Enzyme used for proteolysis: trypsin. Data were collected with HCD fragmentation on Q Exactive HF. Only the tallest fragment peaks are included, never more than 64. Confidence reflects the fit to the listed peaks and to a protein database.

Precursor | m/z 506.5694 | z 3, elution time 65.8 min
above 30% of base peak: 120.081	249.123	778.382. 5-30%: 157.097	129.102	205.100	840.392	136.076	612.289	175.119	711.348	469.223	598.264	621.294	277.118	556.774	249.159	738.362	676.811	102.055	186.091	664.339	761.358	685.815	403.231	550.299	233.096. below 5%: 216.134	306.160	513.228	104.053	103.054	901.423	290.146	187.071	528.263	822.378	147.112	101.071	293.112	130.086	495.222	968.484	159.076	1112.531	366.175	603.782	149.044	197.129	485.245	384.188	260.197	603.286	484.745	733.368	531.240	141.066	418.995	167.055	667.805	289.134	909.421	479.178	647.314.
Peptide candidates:
1. FEEGSKELEYMR (prob. 0.99)
PTMs: none
Monoisotopic mass: 1516.6868 Da
Precursor mass error: -0.3 ppm
Explained intensity: 59%
Bond coverage: 11 of 11
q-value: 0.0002
Neutral mass: 1516.686 Da
Residues the ladder does not order: none
Matched peaks: 102.055 = immonium E | 104.053 = immonium M | 120.081 = immonium F | 136.076 = immonium Y | 159.076 = EG-CO internal | 175.119 = y1+ | 187.071 = EG internal | 216.134 = SK internal | 249.123 = a2+ | 277.118 = b2+ | 289.134 = y2-NH3+ | 293.112 = EY internal | 306.160 = y2+ | 469.223 = y3+ | 484.745 = y7++ | 528.263 = y8++ | 556.774 = y9++ | 598.264 = y4+ | 612.289 = y10-H2O++ | 621.294 = y10++ | 676.811 = y11-H2O++ | 685.815 = y11++ | 711.348 = y5+ | 822.378 = y6-H2O+ | 840.392 = y6+ | 968.484 = y7+ | 1112.531 = y9+
Another precursor seems to contribute: TMNNFLDR/2 at m/z 505.74, with 233.096 = b2+ | 290.146 = y2+ | 403.231 = y3+ | 550.299 = y4+ | 664.339 = y5+ | 778.382 = y6+ | 909.421 = y7+